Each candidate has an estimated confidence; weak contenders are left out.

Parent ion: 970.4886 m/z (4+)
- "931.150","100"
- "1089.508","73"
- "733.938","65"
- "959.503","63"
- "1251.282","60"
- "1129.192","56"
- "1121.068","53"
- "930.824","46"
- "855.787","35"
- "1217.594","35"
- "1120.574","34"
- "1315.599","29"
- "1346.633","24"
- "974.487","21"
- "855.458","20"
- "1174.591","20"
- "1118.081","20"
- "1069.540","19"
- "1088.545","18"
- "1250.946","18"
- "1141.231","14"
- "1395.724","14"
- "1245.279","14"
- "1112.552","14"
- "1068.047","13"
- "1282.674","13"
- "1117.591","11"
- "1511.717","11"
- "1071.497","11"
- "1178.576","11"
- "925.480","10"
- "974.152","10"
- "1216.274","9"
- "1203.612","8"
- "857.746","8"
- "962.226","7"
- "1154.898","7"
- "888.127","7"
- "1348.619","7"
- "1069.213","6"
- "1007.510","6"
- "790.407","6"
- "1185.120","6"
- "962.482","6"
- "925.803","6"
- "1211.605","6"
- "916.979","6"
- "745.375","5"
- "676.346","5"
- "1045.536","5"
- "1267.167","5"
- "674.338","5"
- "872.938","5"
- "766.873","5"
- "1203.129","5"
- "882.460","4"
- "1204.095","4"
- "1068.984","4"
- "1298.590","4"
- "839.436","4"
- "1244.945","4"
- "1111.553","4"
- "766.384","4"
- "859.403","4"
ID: KTEVSEANTEPEPVKPEGLVVNGKEEEPSVEEALSK (confidence 0.99)
PTMs: none | Calculated monoisotopic mass: 3877.9321 Da | Intensity explained: 76% | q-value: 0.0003 | From protein: Beta-adducin (Add2, Q9QYB8) | Taxon: Mus musculus | Observed mass: 3877.925 Da | Residues whose order the peaks leave open: T2-V4, S5-E6, T9-E10, P11-E12, P13-V14, P16-E17, G18-V20, P28-V30, E32-S35
Labelled peaks:
931.15: b26 3+
1089.51: b10
959.50: y9
1251.28: y35 3+ isotope
1121.07: y21 2+ isotope
930.82: y26 3+
855.79: y24 3+ isotope
1217.59: y11
1120.57: y21 2+
1315.60: b12
1346.63: y12
974.49: b27 3+ isotope
855.46: y24 3+
1174.59: b22 2+
1069.54: y30 3+ isotope
1088.55: y10
1250.95: y35 3+
1141.23: y32 3+
1395.72: y26 2+
1245.28: b35 3+ isotope
1068.05: b20 2+
1282.67: y24 2+
1117.59: b21 2+
1511.72: b14
1071.50: b10-H2O
974.15: b27 3+
888.13: b25 3+
1069.21: y30 3+
1007.51: y19 2+
745.38: b7
676.35: y6
1045.54: y29 3+
1267.17: b24 2+
674.34: b6
872.94: y16 2+
1203.13: b23 2+
1298.59: b12-NH3
1244.95: b35 3+
1111.55: b31 3+
766.38: y14 2+
859.40: b8

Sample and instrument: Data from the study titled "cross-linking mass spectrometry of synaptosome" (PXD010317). The material is from Mus musculus. enzyme=trypsin. Tandem mass spectra were obtained on LTQ Orbitrap Elite by means of CID fragmentation.